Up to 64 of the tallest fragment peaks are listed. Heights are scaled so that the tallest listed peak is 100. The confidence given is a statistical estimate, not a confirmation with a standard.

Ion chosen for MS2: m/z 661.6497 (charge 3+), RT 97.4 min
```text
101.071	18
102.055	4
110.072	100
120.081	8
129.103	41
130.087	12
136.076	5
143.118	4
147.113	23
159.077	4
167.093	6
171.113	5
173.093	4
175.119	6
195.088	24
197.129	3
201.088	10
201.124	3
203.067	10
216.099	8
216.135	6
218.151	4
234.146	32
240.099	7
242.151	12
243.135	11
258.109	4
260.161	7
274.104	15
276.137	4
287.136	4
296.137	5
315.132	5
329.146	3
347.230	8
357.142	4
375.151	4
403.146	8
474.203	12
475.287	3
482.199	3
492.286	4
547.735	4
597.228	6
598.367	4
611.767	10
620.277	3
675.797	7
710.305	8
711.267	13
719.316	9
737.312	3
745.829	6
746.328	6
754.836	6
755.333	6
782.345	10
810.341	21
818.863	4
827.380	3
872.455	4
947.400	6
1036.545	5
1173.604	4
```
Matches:
* HGTADDNVHFQQSAQISK [high]
Mods: none
Monoisotopic mass: 1981.9242 Da
Mass error: +1.5 ppm
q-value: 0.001
Termini: one end was not made by the enzyme
Fragment annotation: 147.113 is y1, 234.146 is y2, 347.230 is y3, 475.287 is y4, 1036.545 is y9, 1173.604 is y10, 195.088 is b2, 296.137 is b3, 482.199 is b5, 597.228 is b6, 711.267 is b7, 810.341 is b8, 947.400 is b9, 474.203 is b9++, 547.735 is b10++, 611.767 is b11++, 675.797 is b12++, 719.316 is b13++, 754.836 is b14++, 818.863 is b15++, 129.103 is y1-H2O, 130.087 is y1-NH3, 216.135 is y2-H2O, 872.455 is y8-NH3, 710.305 is b13-H2O++, 745.829 is b14-H2O++, 167.093 is a2, 782.345 is a8, 159.077 is internal GT, 173.093 is internal TA, 201.124 is internal IS, 216.099 is internal QS, 242.151 is internal QI, 276.137 is internal FQ, 287.136 is internal QSA, 329.146 is internal DNV, 403.146 is internal TADD, 101.071 is immonium Q, 110.072 is immonium H, 120.081 is immonium F, 746.328 is b14-H2O++ isotope, 755.333 is b14++ isotope

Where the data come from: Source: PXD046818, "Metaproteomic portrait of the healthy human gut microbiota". The protease here was trypsin. Instrument: orbitrap, HCD.